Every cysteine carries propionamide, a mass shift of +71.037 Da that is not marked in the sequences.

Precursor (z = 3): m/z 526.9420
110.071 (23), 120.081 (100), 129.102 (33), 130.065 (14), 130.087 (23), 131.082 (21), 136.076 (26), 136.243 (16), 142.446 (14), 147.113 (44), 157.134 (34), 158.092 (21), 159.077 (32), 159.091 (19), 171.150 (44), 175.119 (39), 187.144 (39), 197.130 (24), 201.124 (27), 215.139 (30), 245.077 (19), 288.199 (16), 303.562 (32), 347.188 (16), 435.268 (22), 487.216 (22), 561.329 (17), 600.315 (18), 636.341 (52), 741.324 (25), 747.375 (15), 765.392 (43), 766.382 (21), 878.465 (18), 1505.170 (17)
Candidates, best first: {"SAQEAITLENSFIR": 0.99}
Modifications: none; Theoretical neutral mass: 1577.8049 Da; Cleavages seen: 8 of 13; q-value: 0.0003; Taxon: Bos taurus; Precursor neutral mass: 1577.804 Da; Order not shown by the fragments: S1-A2, Q3-A5, I6-T7, N10-S11
Fragment matches: immonium F = 120.081, y5 = 636.341, y6 = 765.392, int IT-CO = 187.144, y1 = 175.119, b2 = 159.077, int IT = 215.139, int IT-H2O = 197.130, y3 = 435.268, b5 = 487.216, a2 = 131.082, y1-NH3 = 158.092, y7 = 878.465, y2 = 288.199, y6-H2O = 747.375

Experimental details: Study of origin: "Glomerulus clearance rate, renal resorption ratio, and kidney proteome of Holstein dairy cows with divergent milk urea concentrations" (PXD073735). The specimen is from Bos taurus. Conditions of this sample: strain: German Holstein; material: kidney cortex and medulla; medium: total mixed ration, 15% crude protein. Protein digestion was performed with trypsin. The mass spectrometer used for acquisition was Q Exactive HF.